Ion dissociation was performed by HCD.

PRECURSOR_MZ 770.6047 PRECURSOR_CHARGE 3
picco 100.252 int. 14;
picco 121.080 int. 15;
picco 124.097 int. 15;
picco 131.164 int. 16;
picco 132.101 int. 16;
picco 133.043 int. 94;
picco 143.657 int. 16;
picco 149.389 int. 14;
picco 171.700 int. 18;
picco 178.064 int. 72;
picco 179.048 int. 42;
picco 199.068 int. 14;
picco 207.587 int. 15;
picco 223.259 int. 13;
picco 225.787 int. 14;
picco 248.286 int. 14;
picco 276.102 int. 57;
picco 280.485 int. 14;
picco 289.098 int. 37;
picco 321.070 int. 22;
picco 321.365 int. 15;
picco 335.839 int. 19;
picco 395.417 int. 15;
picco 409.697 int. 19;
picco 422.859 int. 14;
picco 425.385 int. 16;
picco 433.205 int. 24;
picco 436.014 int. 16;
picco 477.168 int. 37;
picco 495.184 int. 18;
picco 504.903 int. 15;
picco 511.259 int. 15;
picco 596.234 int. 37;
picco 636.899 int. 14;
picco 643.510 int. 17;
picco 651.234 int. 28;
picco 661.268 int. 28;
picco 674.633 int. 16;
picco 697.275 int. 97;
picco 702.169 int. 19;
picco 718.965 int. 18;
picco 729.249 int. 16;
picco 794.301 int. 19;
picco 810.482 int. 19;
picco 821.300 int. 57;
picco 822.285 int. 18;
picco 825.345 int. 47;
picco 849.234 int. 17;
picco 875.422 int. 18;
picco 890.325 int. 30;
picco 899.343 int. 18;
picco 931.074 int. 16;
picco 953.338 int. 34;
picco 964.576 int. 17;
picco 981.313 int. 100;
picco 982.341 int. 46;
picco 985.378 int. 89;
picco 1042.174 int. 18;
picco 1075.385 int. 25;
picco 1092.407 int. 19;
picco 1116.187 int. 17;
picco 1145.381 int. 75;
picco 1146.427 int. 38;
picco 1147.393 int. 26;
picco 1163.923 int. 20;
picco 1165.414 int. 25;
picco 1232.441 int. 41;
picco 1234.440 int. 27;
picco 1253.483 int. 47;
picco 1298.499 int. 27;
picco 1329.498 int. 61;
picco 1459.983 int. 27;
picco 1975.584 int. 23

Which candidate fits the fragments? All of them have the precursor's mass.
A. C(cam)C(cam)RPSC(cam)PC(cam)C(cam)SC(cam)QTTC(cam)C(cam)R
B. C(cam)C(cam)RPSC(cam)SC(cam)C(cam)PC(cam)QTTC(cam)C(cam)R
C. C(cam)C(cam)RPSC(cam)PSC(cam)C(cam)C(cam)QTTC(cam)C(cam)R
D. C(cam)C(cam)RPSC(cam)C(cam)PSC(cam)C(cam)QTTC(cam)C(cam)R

Selected: D, C(cam)C(cam)RPSC(cam)C(cam)PSC(cam)C(cam)QTTC(cam)C(cam)R.

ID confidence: 0.99
Ions assigned:
m/z 133.043: a1
m/z 289.098: internal C(cam)Q
m/z 321.070: b2
m/z 477.168: b3
m/z 495.184: y3
m/z 596.234: y4
m/z 661.268: b5
m/z 697.275: y5
m/z 821.300: b6
m/z 825.345: y6
m/z 981.313: b7
m/z 985.378: y7
m/z 1075.385: y16^2
m/z 1145.381: y8
m/z 1147.393: b9-18
m/z 1165.414: b9
m/z 1232.441: y9
m/z 1329.498: y10